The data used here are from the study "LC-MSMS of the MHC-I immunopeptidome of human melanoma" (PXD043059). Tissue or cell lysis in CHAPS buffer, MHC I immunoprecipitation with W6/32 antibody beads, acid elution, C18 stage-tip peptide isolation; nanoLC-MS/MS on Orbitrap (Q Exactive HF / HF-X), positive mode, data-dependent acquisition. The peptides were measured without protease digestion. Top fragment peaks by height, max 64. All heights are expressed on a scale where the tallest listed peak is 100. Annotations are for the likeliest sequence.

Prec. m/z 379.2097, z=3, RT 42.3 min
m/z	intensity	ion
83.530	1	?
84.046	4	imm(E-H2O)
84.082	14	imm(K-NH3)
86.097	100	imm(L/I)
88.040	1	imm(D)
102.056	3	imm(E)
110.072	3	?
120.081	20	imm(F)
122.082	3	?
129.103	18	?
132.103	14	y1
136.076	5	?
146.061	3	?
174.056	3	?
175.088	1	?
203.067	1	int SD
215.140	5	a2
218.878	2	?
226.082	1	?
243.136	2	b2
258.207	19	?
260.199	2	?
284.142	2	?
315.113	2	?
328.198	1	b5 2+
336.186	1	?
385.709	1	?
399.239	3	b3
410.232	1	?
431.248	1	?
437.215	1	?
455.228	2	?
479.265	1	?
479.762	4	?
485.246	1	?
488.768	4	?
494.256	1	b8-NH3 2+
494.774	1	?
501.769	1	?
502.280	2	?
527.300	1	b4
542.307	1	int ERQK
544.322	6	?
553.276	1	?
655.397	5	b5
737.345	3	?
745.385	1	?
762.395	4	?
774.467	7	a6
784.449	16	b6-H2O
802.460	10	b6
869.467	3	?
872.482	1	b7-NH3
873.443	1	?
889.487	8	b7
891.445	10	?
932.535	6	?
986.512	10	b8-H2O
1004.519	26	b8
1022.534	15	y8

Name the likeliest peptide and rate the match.
LERQKFSDL
Reliability: confident
Competing matches: none close

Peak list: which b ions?
b2, b3, b4, b5, b6, b7 and b8.